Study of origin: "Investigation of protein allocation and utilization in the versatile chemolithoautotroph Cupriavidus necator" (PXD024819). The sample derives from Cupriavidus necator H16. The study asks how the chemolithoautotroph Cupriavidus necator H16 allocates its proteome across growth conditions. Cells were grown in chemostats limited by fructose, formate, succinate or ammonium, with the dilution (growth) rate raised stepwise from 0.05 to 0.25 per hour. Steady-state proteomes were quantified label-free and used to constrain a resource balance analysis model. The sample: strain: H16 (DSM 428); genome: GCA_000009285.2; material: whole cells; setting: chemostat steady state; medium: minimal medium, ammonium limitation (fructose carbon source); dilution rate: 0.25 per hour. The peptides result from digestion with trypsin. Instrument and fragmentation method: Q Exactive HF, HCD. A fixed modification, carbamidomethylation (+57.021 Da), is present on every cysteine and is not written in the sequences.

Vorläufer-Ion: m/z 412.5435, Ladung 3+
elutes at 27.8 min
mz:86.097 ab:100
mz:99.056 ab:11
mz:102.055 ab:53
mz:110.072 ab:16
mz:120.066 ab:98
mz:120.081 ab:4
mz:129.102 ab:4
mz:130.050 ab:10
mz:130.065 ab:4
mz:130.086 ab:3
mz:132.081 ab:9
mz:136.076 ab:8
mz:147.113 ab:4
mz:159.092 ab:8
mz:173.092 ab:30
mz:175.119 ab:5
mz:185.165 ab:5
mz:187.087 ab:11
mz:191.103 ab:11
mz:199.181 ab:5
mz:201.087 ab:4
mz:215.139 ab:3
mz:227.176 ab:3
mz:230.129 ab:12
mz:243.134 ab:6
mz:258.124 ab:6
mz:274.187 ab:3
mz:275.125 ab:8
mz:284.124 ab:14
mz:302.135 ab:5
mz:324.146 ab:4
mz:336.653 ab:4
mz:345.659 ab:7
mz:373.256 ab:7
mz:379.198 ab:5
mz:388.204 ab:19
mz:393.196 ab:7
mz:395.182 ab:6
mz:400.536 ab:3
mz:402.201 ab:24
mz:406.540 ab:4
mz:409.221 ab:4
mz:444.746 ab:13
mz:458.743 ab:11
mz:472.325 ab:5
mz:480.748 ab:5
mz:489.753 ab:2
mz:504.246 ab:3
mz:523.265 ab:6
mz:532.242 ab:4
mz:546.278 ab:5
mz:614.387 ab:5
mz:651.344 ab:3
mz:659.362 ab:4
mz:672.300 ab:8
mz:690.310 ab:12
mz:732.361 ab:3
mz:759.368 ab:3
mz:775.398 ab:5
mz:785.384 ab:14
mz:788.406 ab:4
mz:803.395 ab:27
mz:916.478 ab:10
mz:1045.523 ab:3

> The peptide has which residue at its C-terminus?
That is threonine (T).

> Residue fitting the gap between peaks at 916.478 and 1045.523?
A difference of 129.045 is observed; it matches glutamate (E), residue mass 129.043.

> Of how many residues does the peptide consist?
Its length is 11 residues.

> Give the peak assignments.
imm. L/I: 86.10
y1: 120.07
y1-H2O: 102.06
y2-H2O: 173.09
b7: 803.40
b7(2+): 402.20
imm. H: 110.07
b7-H2O: 785.38
b6: 690.31
a2: 230.13
b8(2+): 458.74
y2: 191.10
b8: 916.48
imm. W: 159.09
int(HH): 275.13
b6-H2O: 672.30
b6(2+): 345.66
b7-H2O(2+): 393.20
b9(2+): 523.27
b3: 395.18
int(IE): 243.13
b2: 258.12
y9-H2O(2+): 480.75
int(LI-CO): 199.18
a7: 775.40
y3-H2O: 302.14
int(WH): 324.15
b4: 532.24
int(HGTL): 409.22
b6-H2O(2+): 336.65
int(EA): 201.09
precursor-H2O(3+): 406.54
int(TL): 215.14
b9: 1045.52
a4: 504.25
int(LI): 227.18
y9(2+): 489.75

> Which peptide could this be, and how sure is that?
AWHHGTLIEAT (99%)